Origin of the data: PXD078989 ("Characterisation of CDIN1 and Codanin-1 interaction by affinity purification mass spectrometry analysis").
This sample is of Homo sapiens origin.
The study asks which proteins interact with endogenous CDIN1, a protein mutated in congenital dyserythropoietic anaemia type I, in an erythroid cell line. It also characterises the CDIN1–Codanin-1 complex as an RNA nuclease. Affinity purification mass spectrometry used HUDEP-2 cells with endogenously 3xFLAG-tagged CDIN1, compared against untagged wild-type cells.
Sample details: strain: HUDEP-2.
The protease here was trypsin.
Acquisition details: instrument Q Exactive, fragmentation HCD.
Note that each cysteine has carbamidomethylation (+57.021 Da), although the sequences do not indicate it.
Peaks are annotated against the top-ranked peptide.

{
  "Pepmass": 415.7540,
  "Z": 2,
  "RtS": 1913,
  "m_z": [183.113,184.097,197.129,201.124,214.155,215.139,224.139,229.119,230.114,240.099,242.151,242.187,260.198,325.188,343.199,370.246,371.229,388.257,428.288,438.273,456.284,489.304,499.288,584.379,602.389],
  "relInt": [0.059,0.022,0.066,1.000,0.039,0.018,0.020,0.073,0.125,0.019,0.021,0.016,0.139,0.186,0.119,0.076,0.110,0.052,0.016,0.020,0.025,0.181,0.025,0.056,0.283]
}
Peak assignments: 197.13 = int. LT-H2O, 201.12 = a2, 214.16 = int. QL-CO, 215.14 = int. LT, 229.12 = b2, 230.11 = int. TQ, 242.15 = int. QL, 242.19 = y2-H2O, 260.20 = y2, 325.19 = int. LTQ-H2O, 343.20 = int. LTQ, 370.25 = y3-H2O, 371.23 = y3-NH3, 388.26 = y3, 456.28 = int. ILTQ, 489.30 = y4, 584.38 = y5-H2O, 602.39 = y5
Leading candidate: DILTQLK (prob. 98%)
PTMs: none | Calculated monoisotopic mass: 829.4909 Da | Error: +3.0 ppm | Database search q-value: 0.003 | Taxon: Homo sapiens | Precursor neutral mass: 829.493 Da | Order not fixed by the main ion series: D1-I2, L6-K7